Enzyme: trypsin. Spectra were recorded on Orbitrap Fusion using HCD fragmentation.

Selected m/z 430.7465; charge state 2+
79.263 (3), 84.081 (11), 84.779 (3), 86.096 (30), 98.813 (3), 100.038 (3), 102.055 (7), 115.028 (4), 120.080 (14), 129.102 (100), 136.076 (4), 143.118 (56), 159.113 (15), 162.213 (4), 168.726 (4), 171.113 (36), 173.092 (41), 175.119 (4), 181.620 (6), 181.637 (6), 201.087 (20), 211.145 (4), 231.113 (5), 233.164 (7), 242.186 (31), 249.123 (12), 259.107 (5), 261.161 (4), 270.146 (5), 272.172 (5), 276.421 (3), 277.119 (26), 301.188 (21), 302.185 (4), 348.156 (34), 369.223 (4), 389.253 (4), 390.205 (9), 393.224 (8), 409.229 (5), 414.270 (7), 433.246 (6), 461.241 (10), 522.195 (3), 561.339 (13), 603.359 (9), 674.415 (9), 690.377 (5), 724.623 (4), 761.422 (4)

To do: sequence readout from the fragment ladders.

For precursor m/z 430.7465 and charge 2+: neutral mass 859.478 Da.

y fragments, read from the C-terminus, starting with one water and one proton (19.018):
y2 173.092: +154.074 = tentatively G + P, order unknown
y3 301.188: +128.096 = K
y4 414.270: +113.082 = L/I
y5 561.339: +147.069 = F
y6 690.377: +129.038 = E
y7 761.422: +71.045 = A
Step from the last y ion to MH+: 99.06 = V

Putting the steps together: VAEFLK<154.074>. This is not a full sequence. Mass does not tell L from I, so L stands for either.

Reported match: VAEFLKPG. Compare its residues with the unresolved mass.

Gap 154.074 -> PG (154.074)
The peptide's calculated mass is 859.480 Da.

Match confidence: very high
Labelled peaks:
ion	m/z
a2	143.12
y2	173.09
b2	171.11
int(AEF)	348.16
imm. L/I	86.10
y3	301.19
imm. F	120.08
y5	561.34
imm. K-NH3	84.08
int(AEFL)	461.24
int(EFL)	390.21
b7++	393.22
y4	414.27
imm. E	102.06
y6	690.38
y7	761.42
int(FLK)	389.25